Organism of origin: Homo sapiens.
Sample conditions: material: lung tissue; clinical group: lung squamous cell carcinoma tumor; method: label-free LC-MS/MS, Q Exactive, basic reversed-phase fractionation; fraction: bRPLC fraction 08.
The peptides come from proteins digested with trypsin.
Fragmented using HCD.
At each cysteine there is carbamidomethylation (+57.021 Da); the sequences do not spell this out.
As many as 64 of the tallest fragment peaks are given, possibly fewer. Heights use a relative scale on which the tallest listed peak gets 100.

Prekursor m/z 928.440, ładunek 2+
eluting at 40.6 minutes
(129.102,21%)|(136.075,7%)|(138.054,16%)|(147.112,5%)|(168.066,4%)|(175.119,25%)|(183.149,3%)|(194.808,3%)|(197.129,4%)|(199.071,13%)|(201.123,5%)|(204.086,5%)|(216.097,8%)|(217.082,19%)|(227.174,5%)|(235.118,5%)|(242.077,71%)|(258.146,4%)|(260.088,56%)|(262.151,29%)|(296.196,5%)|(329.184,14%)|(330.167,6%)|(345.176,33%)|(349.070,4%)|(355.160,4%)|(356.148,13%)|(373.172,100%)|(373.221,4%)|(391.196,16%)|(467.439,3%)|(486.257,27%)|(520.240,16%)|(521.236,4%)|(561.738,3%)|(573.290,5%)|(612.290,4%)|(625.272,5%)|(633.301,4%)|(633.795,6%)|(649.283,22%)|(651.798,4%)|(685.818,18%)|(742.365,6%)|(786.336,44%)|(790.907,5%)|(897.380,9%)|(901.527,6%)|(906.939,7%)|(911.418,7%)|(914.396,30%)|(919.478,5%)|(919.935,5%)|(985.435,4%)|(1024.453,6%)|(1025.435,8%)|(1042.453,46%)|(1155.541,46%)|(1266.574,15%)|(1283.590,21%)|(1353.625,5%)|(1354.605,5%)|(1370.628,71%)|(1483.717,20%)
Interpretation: [+43.0058]-SELLSQLQQHEEESR - 0.99
Modified residues: carbamylation on the N-terminus; Chemical formula: C75H122N24O31; Theoretical neutral mass: 1854.8708 Da; Backbone bonds with an ion: 13 of 14; Protein: Small ribosomal subunit protein mS31 (MRPS31, Q92665)
Ions assigned:
175.119	y1
262.151	y2
391.196	y3
520.240	y4
649.283	y5
786.336	y6
914.396	y7
1042.453	y8
1155.541	y9
1283.590	y10
1370.628	y11
685.818	y11 2+
1483.717	y12
742.365	y12 2+
260.088	b2
373.172	b3
486.257	b4
573.290	b5
897.380	y7-NH3
1024.453	y8-H2O
1025.435	y8-NH3
1266.574	y10-NH3
633.301	y10-H2O 2+
633.795	y10-NH3 2+
1353.625	y11-NH3
242.077	b2-H2O
355.160	b3-H2O
345.176	a3
919.935	prec-NH3 2+
199.071	int. ES-H2O
201.123	int. LS
216.097	int. SQ
217.082	int. ES
227.174	int. LL
329.184	int. LSQ